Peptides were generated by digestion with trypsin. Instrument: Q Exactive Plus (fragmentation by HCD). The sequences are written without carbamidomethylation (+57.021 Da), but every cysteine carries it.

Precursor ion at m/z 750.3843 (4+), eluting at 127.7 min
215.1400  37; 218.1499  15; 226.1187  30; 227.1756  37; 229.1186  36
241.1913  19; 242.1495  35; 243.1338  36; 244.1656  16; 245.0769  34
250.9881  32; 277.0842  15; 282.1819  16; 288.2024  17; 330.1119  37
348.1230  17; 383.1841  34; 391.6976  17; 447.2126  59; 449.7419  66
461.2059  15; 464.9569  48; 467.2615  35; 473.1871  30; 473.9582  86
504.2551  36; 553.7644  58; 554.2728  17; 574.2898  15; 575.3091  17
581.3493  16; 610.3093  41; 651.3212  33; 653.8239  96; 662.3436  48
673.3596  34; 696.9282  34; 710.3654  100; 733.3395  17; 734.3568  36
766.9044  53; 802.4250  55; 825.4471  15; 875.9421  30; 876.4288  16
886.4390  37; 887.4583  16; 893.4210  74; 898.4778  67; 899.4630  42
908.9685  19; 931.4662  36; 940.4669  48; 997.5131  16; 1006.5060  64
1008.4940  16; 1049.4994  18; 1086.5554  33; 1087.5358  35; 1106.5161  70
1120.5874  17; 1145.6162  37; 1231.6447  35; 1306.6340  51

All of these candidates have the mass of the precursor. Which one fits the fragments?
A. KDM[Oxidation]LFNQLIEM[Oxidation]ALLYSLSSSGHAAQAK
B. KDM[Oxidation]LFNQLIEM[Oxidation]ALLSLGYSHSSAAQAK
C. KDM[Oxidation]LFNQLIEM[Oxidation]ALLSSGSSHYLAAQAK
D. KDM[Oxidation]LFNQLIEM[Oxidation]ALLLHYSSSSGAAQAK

B, i.e. KDM[Oxidation]LFNQLIEM[Oxidation]ALLSLGYSHSSAAQAK.

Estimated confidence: high
Matched peaks: 710.3654 -> y14 2+, 653.8239 -> y13 2+, 893.4210 -> b7, 1106.5161 -> y11, 1006.5060 -> b8, 447.2126 -> b7 2+, 553.7644 -> y11 2+, 802.4250 -> y16 2+, 766.9044 -> y15 2+, 1306.6340 -> y13, 940.4669 -> y18 2+, 662.3436 -> y7, 610.3093 -> y12 2+, 330.1119 -> internal EM[Oxidation]A-H2O, 215.1400 -> internal IE-CO, 227.1756 -> internal LI, 886.4390 -> y9, 243.1338 -> internal IE, 931.4662 -> y18-H2O 2+, 504.2551 -> b4, 242.1495 -> internal QL, 383.1841 -> b6 2+, 651.3212 -> b5, 875.9421 -> y17 2+, 226.1187 -> b2-H2O, 1049.4994 -> y10, 391.6976 -> y8-NH3 2+, 348.1230 -> internal EM[Oxidation]A, 575.3091 -> y6, 218.1499 -> y2, 461.2059 -> internal IEM[Oxidation]A, 277.0842 -> internal EM[Oxidation]